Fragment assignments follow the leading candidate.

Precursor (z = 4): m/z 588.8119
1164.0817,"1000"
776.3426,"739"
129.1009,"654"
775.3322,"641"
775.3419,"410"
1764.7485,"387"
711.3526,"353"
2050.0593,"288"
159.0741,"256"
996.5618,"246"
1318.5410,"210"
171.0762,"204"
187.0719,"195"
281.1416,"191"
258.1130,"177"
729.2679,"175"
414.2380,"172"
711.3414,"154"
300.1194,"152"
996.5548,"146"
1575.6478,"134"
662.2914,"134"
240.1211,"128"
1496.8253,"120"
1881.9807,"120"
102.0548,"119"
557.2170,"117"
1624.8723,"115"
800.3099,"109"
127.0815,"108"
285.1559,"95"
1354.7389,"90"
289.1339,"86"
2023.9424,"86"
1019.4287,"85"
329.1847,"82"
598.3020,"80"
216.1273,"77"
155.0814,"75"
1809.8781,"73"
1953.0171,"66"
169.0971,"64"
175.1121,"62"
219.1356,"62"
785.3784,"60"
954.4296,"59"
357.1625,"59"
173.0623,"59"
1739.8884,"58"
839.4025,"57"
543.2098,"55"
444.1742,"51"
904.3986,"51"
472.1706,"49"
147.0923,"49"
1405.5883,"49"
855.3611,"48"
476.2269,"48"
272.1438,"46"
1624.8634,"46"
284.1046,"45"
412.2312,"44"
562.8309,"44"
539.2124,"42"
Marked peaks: 2050.06 [y23]; 996.56 [y11]; 414.24 [y4]; 711.34 [b8-NH3]; 1496.83 [y16]; 1881.98 [y21]; 102.05 [immonium E]; 1624.87 [y18]; 285.16 [b3-H2O]; 1354.74 [y14]; 1953.02 [y22]; 785.38 [b9]; 1739.89 [y19]; 839.40 [b10-NH3]; 562.83 [y12^2]
Match: SSKPAAADGAAATEKPAAGASKPAAR (90%)
Mods: none; Monoisotopic mass: 2351.2193 Da; Mass error: -0.4 ppm; Bonds covered: 11 of 25; Neutral mass: 2351.218 Da; Residues the ladder does not order: S1-K3, T13-E14, P16-K22, P23-R26

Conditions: The proteins underwent trypsin digestion.